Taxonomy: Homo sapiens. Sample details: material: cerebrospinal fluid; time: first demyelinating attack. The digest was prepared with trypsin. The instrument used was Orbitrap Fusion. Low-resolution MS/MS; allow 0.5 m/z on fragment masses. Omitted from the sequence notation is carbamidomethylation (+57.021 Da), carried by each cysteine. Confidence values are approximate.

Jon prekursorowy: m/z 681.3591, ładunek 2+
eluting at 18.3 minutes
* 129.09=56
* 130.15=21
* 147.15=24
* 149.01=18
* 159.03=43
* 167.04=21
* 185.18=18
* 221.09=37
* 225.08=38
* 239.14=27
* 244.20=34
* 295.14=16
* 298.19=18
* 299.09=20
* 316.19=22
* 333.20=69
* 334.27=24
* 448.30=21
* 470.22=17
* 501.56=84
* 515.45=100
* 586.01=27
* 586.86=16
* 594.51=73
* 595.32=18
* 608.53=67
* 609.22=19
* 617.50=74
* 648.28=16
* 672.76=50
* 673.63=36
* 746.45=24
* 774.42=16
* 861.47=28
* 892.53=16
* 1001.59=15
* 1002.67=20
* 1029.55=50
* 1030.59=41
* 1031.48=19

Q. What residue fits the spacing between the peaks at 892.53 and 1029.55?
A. The difference is 137.02, which corresponds to histidine (H), residue mass 137.06.

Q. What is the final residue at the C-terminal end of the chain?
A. K (lysine).

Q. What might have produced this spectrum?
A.
#1 KYRPAEFHWK	99%

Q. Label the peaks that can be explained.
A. 147.15 -> y1 +K, 333.20 -> y2 +W, 470.22 -> y3 +H, 746.45 -> y5 +EF, 448.30 -> b3 +KYR, 892.53 -> b7, 1029.55 -> b8 +H, 515.45 -> b8²⁺, 129.09 -> y1-H2O, 316.19 -> y2-NH3, 1001.59 -> a8, 608.53 -> b9²⁺ or y9-H2O²⁺, 617.50 -> y4 or y9²⁺, 672.76 -> prec-H2O²⁺, 159.03 -> immonium W, 1030.59 -> b8 M+1

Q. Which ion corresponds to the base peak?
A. m/z 515.45: b8²⁺, the first 8 residues (KYRPAEFH), charge 2+.

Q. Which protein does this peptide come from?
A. Calsyntenin-1 (CLSTN1, O94985), residues 440 to 449.